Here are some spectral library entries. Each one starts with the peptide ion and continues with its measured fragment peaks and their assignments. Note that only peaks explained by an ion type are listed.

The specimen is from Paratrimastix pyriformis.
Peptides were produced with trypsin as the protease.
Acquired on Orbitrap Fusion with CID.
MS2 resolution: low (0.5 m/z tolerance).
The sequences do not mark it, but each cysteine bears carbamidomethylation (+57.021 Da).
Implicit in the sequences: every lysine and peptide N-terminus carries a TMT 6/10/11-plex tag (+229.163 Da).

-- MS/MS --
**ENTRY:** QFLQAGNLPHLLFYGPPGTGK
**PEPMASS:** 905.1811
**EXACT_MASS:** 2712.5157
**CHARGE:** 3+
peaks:
358.24: 2 [b_1+]
376.21: 3 [y_1+]
393.45: 8 [y_6++]
433.30: 3 [y_2+]
505.24: 3 [b_2+]
618.36: 3 [b_3+]
668.49: 47 [b_10++]
688.40: 6 [y_5+]
725.10: 50 [b_11++]
781.35: 42 [b_12++]
785.42: 63 [y_6+]
786.48: 28 [y_6+ iso1]
807.18: 11 [y_13++]
817.44: 2 [b_5+]
842.48: 52 [y_7+]
843.56: 26 [y_7+ iso1]
874.67: 5 [b_6+]
936.84: 48 [b_14++]
965.40: 100 [b_15++]
975.58: 2 [y_17-H2O++]
1005.58: 33 [y_8+]
1006.52: 14 [y_8+ iso1]
1013.75: 5 [b_16++]
1101.67: 21 [b_8+]
1102.80: 16 [b_8+ iso1]
1152.69: 21 [y_9+]
1153.69: 10 [y_9+ iso1]
1265.92: 11 [y_10+]
1266.81: 8 [y_10+ iso1]
1378.87: 2 [y_11+]
1379.91: 2 [y_11+ iso1]
Est. probability: 0.99

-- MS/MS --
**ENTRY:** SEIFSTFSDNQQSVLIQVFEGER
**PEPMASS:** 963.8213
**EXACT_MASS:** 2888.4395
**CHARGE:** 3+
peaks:
361.23: 13 [y_3+]
446.25: 6 [b_2+]
490.27: 19 [y_4+]
559.30: 12 [b_3+]
560.34: 3 [b_3+ iso1]
637.26: 45 [y_5+]
638.24: 8 [y_5+ iso1]
702.91: 3 [y_12++]
706.42: 24 [b_4+]
734.37: 3 [b_11-H2O++]
736.29: 30 [y_6+]
737.46: 5 [y_6+ iso1]
743.34: 19 [b_11++]
793.53: 13 [b_5+]
798.68: 13 [b_12-H2O++]
807.37: 30 [b_12++]
841.89: 28 [b_13-H2O++]
847.40: 9 [y_7-NH3+]
850.88: 18 [b_13++]
864.64: 99 [y_7+]
891.53: 67 [b_14-H2O++]
894.55: 14 [b_6+]
925.13: 4 [y_16++]
947.95: 16 [b_15-H2O++]
977.53: 32 [y_8+]
978.45: 6 [y_8+ iso1]
1013.79: 41 [b_16++]
1041.56: 19 [b_7+]
1042.42: 5 [b_7+ iso1]
1077.60: 8 [b_17++]
1090.65: 55 [y_9+]
1091.71: 16 [y_9+ iso1]
1127.30: 100 [b_18++]
1189.66: 11 [y_10+]
1190.55: 5 [y_10+ iso1]
1200.92: 13 [b_19++]
1243.71: 8 [b_9+]
1244.69: 3 [b_9+ iso1]
1265.40: 10 [b_20++]
1276.71: 11 [y_11+]
1277.73: 5 [y_11+ iso1]
1357.87: 11 [b_10+ or b_22++]
1404.80: 3 [y_12+]
1485.78: 5 [b_11+]
1486.77: 3 [b_11+ iso1]
1613.85: 4 [b_12+]
1614.69: 3 [b_12+ iso1]
1799.90: 7 [b_14+]
Est. probability: 0.99

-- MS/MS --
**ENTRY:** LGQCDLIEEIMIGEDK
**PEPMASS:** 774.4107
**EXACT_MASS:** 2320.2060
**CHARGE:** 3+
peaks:
376.29: 8 [y_1+]
377.25: 2 [y_1+ iso1]
491.26: 13 [y_2+]
492.26: 4 [y_2+ iso1]
515.46: 5 [b_7++]
579.99: 7 [b_8++]
620.36: 19 [y_3+]
621.40: 5 [y_3+ iso1]
644.58: 28 [b_9++]
659.34: 6 [y_4-H2O+]
677.36: 46 [y_4+]
678.52: 15 [y_4+ iso1]
701.13: 100 [b_10++]
823.36: 58 [b_12++]
916.51: 8 [b_6+]
921.49: 3 [y_6+]
922.48: 2 [y_6+ iso1]
1029.55: 6 [b_7+]
1158.67: 1 [b_8+]
1287.77: 4 [b_9+]
1288.70: 3 [b_9+ iso1]
1400.83: 2 [b_10+]
Est. probability: 0.99

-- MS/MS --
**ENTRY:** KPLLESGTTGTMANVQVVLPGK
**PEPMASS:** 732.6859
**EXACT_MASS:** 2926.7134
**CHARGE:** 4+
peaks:
265.86: 4 [y_3++]
530.39: 100 [y_3+]
531.51: 23 [y_3+ iso1]
643.42: 19 [y_4+]
742.50: 10 [y_5+]
772.70: 6 [b_11++]
838.25: 7 [b_12++]
873.78: 10 [b_13++]
930.44: 5 [b_14++]
980.48: 23 [b_15++]
Est. probability: 0.99

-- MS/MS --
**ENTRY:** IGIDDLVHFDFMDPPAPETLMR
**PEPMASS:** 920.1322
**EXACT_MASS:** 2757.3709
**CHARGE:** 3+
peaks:
400.26: 2 [b_2+]
506.41: 22 [y_9++]
546.95: 16 [b_8++]
678.12: 36 [b_10++]
743.34: 8 [b_5+]
744.43: 2 [b_5+ iso1]
746.20: 10 [y_6+]
747.24: 5 [y_6+ iso1]
751.54: 24 [b_11++]
817.44: 8 [y_7+]
856.44: 6 [b_6+]
857.51: 3 [b_6+ iso1]
874.35: 93 [b_13++]
914.49: 2 [y_8+]
955.61: 17 [b_7+]
956.56: 8 [b_7+ iso1]
1011.50: 100 [y_9+]
1012.56: 71 [y_9+ iso1]
1066.47: 3 [y_18++]
1092.65: 2 [b_8+]
1126.66: 12 [y_10+]
1127.75: 6 [y_10+ iso1]
1404.75: 3 [y_12+]
Est. probability: 0.99